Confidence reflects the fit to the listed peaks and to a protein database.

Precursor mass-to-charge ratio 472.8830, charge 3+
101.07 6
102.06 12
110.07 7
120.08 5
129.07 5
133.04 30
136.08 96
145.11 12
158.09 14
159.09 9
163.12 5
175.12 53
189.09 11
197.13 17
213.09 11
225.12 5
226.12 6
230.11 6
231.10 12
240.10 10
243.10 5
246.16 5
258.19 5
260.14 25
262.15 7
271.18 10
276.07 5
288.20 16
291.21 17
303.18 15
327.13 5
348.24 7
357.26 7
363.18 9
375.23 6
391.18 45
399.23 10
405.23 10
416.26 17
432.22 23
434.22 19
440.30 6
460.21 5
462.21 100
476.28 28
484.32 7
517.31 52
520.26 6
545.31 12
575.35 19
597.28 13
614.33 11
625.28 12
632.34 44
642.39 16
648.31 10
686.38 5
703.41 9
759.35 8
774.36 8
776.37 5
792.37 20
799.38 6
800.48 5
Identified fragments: 175.12 y1+ +R, 288.20 y2+ +L, 416.26 y3+ +Q, 517.31 y4+ +T, 632.34 y5+ +D, 792.37 y6+ +C(+57.02), 260.14 b1+ +(+144.10)-D, 391.18 b2+ +M, 462.21 b3+ +A, 625.28 b4+ +Y, 158.09 y1-NH3+, 271.18 y2-NH3+, 399.23 y3-NH3+, 614.33 y5-H2O+, 774.36 y6-H2O+, 363.18 a2+, 434.22 a3+, 597.28 a4+, 230.11 TQ internal, 276.07 C(+57.02)D internal, 101.07 imm(Q), 133.04 imm(C(cam)), 136.08 imm(Y), 145.11 whole tag
Leading candidate: (+144.10)-DMAYC(+57.02)DTQLR
P(correct): 99%
Other candidates: none
Monoisotopic mass: 1415.6295 Da
Mass error: -1.7 ppm
Intensity explained: 63%
Bond coverage: 9 of 9
Source protein: Cytosolic 5'-nucleotidase 1B (Nt5c1b, Q91YE9)
Residues: 415-424
Species: Mus musculus
Residues the ladder does not order: none

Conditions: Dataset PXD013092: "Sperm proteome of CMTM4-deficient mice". The analysed material came from Mus musculus. Experimental condition: material: sperm; itraq mix: Cmtm4 knockout and wild type. Digestion protease: trypsin. The experiment used Q Exactive as its mass spectrometer.